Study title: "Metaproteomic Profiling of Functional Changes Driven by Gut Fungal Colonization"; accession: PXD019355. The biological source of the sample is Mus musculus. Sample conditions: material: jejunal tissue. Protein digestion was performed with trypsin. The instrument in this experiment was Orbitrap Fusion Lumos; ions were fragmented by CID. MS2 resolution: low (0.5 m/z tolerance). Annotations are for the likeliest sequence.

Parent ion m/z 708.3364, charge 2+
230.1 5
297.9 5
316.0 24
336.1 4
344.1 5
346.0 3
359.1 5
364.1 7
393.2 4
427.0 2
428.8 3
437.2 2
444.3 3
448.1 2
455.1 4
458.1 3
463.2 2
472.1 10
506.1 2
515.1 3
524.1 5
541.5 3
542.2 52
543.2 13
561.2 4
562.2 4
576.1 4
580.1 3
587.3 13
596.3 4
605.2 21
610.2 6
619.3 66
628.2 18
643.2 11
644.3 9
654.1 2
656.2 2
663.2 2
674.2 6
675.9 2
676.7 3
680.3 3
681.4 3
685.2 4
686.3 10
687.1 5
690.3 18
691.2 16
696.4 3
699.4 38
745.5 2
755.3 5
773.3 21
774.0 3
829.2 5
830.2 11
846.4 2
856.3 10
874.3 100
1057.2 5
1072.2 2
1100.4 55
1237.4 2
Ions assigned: y2 = 316.0, y4 = 542.2, y5 = 643.2, y7 = 829.2, b1 = 359.1, b2 = 458.1, b3 = 587.3, b4 = 674.2, b5 = 773.3, b6 = 874.3, b8 = 1100.4, b9 = 1237.4, b9++ = 619.3, y2-H2O = 297.9, y3-H2O = 427.0, y4-H2O = 524.1, b4-H2O = 656.2, b5-H2O = 755.3, b6-H2O = 856.3, a6 = 846.4, p-H2O++ = 699.4, y4 13C = 543.2
Proposed peptide: [TMT6plex]-EVESVTPEHC[Carbamidomethyl], very high, 99%
Modifications: a TMT 6/10/11-plex tag on the N-terminus and carbamidomethylation on C10
Formula: C56[13C]4H95N14[15N]O22S
Precursor mass error: -1.3 ppm
Backbone bonds with an ion: 8 of 9
Source protein: Trifunctional enzyme subunit alpha, mitochondrial (Hadha, Q8BMS1)
Protein positions: 461-470
Taxon: Mus musculus